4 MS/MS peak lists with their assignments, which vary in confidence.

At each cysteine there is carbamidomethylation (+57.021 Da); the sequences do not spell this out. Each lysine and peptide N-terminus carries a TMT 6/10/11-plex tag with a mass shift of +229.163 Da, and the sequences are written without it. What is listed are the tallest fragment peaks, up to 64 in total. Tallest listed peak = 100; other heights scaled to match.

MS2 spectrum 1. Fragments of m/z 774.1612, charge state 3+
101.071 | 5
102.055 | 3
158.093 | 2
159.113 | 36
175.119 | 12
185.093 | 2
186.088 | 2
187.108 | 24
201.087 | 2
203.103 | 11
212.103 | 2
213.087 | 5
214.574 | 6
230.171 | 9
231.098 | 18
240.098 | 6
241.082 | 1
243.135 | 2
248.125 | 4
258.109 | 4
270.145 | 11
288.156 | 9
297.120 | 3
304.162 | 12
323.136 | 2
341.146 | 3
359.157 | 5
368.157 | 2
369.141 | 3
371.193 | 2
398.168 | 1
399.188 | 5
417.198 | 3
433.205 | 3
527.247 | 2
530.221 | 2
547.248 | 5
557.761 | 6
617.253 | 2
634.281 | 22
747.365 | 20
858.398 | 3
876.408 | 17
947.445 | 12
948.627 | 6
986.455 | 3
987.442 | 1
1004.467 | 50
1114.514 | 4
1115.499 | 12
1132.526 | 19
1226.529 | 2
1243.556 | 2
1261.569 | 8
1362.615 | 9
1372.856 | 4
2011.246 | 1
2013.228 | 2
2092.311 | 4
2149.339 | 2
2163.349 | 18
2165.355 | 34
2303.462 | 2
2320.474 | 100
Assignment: LFKTLLGGTGKASLAR (prob. 0.50)
Measured neutral mass: 2319.462 Da
Fragment ions:
* 158.093 = y1-NH3
* 175.119 = y1
* 230.171 = intact tag
* 948.627 = b4
* 1372.856 = y12
* 2320.474 = prec

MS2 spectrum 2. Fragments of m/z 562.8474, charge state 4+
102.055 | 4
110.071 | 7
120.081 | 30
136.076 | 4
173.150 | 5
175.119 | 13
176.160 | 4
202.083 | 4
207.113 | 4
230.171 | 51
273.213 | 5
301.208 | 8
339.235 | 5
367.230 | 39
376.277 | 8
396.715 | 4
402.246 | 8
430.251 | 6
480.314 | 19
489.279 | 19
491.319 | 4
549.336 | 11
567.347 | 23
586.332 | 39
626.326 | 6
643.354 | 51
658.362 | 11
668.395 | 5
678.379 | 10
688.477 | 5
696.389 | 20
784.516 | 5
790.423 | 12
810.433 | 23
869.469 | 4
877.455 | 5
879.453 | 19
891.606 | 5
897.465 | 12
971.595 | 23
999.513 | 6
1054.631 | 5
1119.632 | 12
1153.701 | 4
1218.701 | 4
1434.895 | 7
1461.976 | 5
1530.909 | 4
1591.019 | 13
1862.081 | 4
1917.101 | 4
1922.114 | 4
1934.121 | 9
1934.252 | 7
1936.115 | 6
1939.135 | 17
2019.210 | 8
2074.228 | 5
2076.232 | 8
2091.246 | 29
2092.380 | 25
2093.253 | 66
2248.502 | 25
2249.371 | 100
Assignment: AELDEVNKSAKK (prob. 0.85)
Precursor mass error: -0.2 ppm; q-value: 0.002; Protein: Lamin-B2 (LMNB2, Q03252); Measured neutral mass: 2247.360 Da
Fragment ions:
* 102.055 = immonium E
* 230.171 = intact tag
* 273.213 = a1
* 301.208 = b1
* 376.277 = y1
* 430.251 = b2
* 658.362 = b4
* 891.606 = y4
* 1461.976 = y7
* 1591.019 = y8

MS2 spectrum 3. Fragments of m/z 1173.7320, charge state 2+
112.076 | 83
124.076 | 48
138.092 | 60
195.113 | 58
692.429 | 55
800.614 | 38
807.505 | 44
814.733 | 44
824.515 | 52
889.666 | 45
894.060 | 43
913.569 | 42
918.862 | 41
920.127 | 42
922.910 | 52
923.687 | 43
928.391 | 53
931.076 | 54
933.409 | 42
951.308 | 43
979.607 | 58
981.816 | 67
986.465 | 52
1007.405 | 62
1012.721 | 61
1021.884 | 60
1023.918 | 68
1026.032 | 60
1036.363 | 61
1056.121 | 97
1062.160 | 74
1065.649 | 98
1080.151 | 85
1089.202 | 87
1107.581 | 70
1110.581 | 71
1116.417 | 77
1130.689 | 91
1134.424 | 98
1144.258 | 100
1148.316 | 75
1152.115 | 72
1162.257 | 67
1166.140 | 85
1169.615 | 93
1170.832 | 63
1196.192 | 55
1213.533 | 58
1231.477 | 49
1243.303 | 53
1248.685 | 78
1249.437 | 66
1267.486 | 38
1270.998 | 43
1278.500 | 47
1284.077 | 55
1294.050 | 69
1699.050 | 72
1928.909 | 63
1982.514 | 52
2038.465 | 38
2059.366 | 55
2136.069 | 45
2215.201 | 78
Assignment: unidentified
Measured neutral mass: 2345.449 Da

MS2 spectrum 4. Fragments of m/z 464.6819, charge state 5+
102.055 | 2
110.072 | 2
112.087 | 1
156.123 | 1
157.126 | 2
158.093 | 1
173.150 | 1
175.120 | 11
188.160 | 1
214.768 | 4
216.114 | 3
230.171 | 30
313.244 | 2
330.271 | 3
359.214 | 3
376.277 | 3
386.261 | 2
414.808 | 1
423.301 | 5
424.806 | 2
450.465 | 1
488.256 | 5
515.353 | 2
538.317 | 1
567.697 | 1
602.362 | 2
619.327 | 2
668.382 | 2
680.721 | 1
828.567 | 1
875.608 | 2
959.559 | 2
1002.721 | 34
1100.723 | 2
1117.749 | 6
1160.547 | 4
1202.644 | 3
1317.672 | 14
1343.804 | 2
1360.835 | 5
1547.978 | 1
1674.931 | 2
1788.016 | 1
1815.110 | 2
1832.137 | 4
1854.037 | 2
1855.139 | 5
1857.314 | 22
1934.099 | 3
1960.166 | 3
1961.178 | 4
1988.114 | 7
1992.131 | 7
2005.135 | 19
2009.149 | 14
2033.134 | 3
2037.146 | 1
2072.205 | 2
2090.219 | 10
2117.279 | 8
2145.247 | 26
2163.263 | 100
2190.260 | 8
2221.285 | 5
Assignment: unassigned
Measured neutral mass: 2318.373 Da

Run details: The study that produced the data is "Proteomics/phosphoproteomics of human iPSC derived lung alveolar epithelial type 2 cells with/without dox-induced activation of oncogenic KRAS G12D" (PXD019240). The sample analysed here came from Homo sapiens. Peptides were generated by digestion with trypsin. The instrument was Q Exactive HF-X. Fragment peaks have been charge-reduced to 1+ wherever their charge could be determined.